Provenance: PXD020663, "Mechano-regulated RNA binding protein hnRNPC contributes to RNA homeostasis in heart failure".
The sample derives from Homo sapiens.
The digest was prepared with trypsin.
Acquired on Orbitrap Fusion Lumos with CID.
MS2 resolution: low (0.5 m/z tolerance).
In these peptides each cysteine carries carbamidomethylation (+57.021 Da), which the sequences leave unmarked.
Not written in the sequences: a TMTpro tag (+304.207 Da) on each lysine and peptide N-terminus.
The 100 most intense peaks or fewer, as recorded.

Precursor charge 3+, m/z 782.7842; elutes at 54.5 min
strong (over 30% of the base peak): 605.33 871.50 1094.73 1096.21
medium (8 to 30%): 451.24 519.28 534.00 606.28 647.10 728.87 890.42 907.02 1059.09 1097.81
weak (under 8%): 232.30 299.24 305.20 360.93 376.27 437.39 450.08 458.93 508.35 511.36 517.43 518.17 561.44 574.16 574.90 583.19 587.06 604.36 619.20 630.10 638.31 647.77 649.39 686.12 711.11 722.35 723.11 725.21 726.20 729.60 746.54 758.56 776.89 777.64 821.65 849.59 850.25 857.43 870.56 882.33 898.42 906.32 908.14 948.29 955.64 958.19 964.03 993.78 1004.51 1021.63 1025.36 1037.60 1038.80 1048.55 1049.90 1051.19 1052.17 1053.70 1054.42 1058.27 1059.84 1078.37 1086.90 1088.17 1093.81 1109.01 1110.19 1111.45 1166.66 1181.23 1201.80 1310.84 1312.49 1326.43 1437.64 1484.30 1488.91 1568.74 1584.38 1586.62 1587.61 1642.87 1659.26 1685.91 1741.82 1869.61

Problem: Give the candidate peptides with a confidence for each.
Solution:
  NDLGWYQQKPGK | very high, 99%

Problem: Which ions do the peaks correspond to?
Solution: 451.24 (y1), 605.33 (y3), 1037.60 (y4), 519.28 (y4 2+), 728.87 (y7 2+), 1642.87 (y8), 907.02 (y10 2+), 890.42 (b5), 871.50 (b9 2+), 647.10 (y6 2+ or b3), 776.89 (precursor-H2O 3+), 606.28 (y3 13C)

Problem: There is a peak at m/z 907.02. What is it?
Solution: Identity of m/z 907.02: y10 2+ - the last 10 residues (LGWYQQKPGK), charge 2+.